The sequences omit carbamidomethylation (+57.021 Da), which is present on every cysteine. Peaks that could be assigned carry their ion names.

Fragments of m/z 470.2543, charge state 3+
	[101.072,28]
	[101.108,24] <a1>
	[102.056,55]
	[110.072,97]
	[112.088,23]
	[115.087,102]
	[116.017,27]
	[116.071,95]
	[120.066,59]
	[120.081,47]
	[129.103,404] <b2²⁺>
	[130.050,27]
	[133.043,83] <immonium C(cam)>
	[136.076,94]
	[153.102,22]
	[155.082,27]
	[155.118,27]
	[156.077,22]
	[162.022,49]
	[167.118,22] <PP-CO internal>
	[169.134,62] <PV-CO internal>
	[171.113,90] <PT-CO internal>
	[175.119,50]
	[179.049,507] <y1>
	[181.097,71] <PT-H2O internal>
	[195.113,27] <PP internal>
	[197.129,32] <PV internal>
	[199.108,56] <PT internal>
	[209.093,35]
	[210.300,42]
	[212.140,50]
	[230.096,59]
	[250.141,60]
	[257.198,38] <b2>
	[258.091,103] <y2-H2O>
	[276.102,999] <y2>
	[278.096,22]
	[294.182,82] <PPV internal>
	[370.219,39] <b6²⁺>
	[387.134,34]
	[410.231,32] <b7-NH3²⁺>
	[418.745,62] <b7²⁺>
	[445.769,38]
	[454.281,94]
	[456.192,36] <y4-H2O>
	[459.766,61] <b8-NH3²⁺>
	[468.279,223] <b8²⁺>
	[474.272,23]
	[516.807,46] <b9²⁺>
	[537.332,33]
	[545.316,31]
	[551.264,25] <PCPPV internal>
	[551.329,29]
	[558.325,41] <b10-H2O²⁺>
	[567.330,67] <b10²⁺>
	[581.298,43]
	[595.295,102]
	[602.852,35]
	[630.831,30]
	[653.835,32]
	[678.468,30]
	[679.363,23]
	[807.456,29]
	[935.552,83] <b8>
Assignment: KKKPCPPVPTPC [high, 99%]
Calculated mass: 1407.7367 Da
Mass error: +3.1 ppm
Matched intensity: 66%
Bond coverage: 7 of 11
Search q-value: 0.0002

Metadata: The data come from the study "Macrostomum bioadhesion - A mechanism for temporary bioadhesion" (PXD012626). The biological material was derived from Macrostomum lignano. Sample details: strain: DV1; material: tail tissue; extract: deglycosylated. Digestion enzyme: Lys-N. MS/MS on Q Exactive, fragmentation by HCD.